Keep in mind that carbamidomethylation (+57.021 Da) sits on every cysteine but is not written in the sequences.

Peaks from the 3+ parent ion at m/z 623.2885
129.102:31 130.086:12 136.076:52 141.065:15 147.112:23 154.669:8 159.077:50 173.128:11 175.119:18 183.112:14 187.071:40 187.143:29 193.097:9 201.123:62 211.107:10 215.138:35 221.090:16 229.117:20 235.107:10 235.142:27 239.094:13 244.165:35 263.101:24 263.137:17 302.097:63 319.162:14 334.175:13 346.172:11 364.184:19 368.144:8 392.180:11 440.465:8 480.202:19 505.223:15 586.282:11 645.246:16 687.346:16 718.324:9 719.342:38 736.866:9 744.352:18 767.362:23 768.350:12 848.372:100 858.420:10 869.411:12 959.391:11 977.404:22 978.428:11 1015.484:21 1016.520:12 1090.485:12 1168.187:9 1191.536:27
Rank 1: DADIYVTLEPCSHYGK
Reliability: 90%
Error: -1.1 ppm; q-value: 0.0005; Measured neutral mass: 1866.844 Da
Fragment matches:
129.102  y1-H2O
130.086  y1-NH3
136.076  imm(Y)
147.112  y1
159.077  a2
187.071  b2
302.097  b3
346.172  internal YVT-H2O
364.184  internal YVT
392.180  internal DIY
480.202  y8-H2O²⁺
645.246  internal PCSHY
718.324  y12-H2O²⁺
848.372  y7
959.391  y8-H2O
977.404  y8
1090.485  y9
1191.536  y10

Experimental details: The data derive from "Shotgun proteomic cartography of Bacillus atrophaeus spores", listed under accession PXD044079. Taxon: Bacillus atrophaeus ATCC 9372. Protease: trypsin. Acquired on Q Exactive HF.